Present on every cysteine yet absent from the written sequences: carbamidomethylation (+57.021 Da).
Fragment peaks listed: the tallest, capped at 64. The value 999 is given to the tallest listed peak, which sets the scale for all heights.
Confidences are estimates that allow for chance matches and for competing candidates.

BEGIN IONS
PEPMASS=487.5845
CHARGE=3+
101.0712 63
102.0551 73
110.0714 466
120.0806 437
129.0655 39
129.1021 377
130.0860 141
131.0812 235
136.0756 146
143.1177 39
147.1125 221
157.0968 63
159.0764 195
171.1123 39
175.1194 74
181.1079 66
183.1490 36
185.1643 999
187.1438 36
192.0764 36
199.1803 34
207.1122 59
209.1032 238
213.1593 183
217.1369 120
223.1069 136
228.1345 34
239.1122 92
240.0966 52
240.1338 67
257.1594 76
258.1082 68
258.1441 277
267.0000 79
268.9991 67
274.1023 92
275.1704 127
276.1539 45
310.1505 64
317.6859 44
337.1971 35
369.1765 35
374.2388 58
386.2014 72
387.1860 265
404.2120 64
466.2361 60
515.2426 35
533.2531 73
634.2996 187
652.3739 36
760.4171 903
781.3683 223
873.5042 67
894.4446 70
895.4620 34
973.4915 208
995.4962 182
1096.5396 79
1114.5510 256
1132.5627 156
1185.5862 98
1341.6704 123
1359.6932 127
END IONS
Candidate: none found

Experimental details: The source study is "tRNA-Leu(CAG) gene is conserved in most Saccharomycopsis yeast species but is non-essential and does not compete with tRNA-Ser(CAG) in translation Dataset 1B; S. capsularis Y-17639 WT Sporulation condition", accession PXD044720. Sample species: Saccharomycopsis capsularis. Experimental condition: strain: Y-17639; genotype: wild type; material: cells; medium: YM agar; time: 24 days; condition: sporulation. The proteins were cleaved with trypsin. The peptides were measured on Q Exactive. Fragments with a clear isotope pattern were recalculated as singly charged ions.